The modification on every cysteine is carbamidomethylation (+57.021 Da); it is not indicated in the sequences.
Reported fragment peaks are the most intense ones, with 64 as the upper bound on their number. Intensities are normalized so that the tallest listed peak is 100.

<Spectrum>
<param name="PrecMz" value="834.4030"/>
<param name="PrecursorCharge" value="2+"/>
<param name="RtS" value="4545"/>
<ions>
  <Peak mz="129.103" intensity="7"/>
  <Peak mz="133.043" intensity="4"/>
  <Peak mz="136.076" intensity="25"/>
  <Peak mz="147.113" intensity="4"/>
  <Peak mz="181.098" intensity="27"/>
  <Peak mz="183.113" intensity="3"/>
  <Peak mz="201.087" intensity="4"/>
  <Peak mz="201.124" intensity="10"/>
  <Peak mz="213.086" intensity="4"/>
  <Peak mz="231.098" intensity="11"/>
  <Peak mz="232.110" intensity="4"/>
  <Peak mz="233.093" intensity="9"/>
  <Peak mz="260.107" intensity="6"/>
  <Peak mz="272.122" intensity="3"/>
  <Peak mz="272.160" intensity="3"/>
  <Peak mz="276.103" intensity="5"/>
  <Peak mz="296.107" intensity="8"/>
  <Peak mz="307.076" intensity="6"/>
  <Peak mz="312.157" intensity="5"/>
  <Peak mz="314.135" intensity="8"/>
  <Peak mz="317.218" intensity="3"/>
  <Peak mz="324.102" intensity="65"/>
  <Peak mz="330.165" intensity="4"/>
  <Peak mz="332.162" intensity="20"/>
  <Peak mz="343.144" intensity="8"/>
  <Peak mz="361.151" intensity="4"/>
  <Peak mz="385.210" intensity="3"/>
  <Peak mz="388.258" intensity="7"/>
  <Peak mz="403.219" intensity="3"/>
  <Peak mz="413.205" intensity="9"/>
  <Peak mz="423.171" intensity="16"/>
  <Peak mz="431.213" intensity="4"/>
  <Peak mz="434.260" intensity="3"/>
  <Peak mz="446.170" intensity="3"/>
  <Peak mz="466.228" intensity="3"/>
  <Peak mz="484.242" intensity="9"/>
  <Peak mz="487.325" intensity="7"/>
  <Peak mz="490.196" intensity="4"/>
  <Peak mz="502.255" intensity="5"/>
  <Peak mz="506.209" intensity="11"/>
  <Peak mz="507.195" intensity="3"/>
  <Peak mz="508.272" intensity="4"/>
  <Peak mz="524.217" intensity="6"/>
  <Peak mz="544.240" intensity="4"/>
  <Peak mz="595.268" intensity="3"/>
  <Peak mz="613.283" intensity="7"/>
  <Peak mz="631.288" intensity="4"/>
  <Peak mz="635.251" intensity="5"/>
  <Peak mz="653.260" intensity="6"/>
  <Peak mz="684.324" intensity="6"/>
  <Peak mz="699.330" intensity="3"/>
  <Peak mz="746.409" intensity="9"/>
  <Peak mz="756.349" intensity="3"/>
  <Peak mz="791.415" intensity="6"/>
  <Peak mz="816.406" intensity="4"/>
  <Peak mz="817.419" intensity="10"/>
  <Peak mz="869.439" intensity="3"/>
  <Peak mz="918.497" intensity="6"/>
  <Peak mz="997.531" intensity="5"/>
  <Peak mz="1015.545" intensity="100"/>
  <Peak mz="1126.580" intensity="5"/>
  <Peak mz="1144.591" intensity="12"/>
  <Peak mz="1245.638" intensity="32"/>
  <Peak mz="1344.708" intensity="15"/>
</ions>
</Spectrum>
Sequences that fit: {"YCVTEPTAGSDVAGIK": "99%"}
Chemical formula: C71H114N18O26S
Matched intensity: 68%
Cleavages seen: 10 of 15
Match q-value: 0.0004
Organism: Nematostella vectensis
Neutral mass: 1666.791 Da
Peptide ends: one end was not made by the enzyme
Residues whose order the peaks leave open: Y1-C2, T7-A8, G9-D11, G14-I15
Fragment matches: 147.113 [y1], 317.218 [y3], 388.258 [y4], 487.325 [y5], 746.409 [y8], 918.497 [y10], 1015.545 [y11], 508.272 [y11++], 1144.591 [y12], 1245.638 [y13], 1344.708 [y14], 324.102 [b2], 423.171 [b3], 524.217 [b4], 653.260 [b5], 129.103 [y1-H2O], 997.531 [y11-H2O], 1126.580 [y12-H2O], 506.209 [b4-H2O], 635.251 [b5-H2O], 296.107 [a2], 183.113 [int(VT-H2O)], 201.124 [int(VT)], 213.086 [int(TE-H2O)], 231.098 [int(TE)], 232.110 [int(CV-CO)], 260.107 [int(CV)], 312.157 [int(VTE-H2O)], 330.165 [int(VTE)], 490.196 [int(CVTE)], 133.043 [imm. C(cam)], 136.076 [imm. Y]

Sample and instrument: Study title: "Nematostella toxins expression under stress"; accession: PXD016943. The sample was taken from Nematostella vectensis. Sample details: material: whole polyps (3 females pooled); strain: North Carolina population; treatment: control (20 °C, normal conditions). Proteins were subjected to digestion with trypsin. MS/MS on Q Exactive, fragmentation by HCD.